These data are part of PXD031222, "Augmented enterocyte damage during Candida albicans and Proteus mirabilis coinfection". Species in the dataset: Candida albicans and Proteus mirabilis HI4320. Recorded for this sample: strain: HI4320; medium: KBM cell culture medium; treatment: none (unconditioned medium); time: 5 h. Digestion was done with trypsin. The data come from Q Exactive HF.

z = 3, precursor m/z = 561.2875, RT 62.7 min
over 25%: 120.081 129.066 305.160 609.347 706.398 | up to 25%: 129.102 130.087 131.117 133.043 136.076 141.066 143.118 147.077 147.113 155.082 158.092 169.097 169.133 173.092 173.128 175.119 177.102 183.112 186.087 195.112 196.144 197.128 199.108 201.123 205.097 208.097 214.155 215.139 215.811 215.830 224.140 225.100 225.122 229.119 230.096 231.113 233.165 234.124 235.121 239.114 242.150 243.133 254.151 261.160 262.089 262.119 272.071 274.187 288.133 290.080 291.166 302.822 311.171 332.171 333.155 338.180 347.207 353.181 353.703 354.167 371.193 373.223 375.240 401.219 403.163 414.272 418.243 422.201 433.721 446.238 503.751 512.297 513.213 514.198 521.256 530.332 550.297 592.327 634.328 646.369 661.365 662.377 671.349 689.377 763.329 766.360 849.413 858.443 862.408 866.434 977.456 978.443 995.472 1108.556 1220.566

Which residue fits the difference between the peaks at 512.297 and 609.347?
Observed difference: 97.050. Matching residue: proline (P). Residue mass: 97.053.

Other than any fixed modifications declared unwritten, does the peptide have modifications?
Yes, the peptide bears carbamidomethylation on C9.

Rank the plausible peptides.
AGGFIQIEC(cam)PPHTVR [firm]

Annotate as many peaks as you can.
120.081: imm. F
129.066: b2
133.043: imm. C(cam)
158.092: a3
173.128: internal-TV-28
175.119: y1
177.102: internal-GF-28
183.112: internal-TV-18
186.087: b3
195.112: internal-PP
201.123: internal-TV
205.097: internal-GF
214.155: internal-IQ-28
215.139: internal-IE-28
225.122: internal-IE-18
233.165: internal-FI-28
235.121: internal-PH
239.114: internal-HT
242.150: internal-IQ
243.133: internal-IE
261.160: internal-FI
262.119: internal-GGF
272.071: internal-EC(cam)-18
274.187: y2
290.080: internal-EC(cam)
305.160: a4
332.171: internal-PPH
333.155: b4
338.180: internal-HTV
353.181: internal-QIE-18
353.703: y6^2
371.193: internal-QIE
403.163: internal-IEC(cam)
418.243: a5
433.721: y7^2
446.238: b5
512.297: y4
609.347: y5
689.377: y6-17
706.398: y6
866.434: y7
977.456: y8-18
978.443: y8-17
995.472: y8
1108.556: y9

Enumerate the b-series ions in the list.
b2, b3, b4 and b5.

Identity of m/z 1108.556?
m/z 1108.556, ion y9, the last 9 residues (IECPPHTVR), charge 1+.

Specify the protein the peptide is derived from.
Na(+)-translocating NADH-quinone reductase subunit F (nqrF, B4EUT9, Proteus mirabilis), residues 164 to 178.

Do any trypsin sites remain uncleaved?
Missed sites: 0.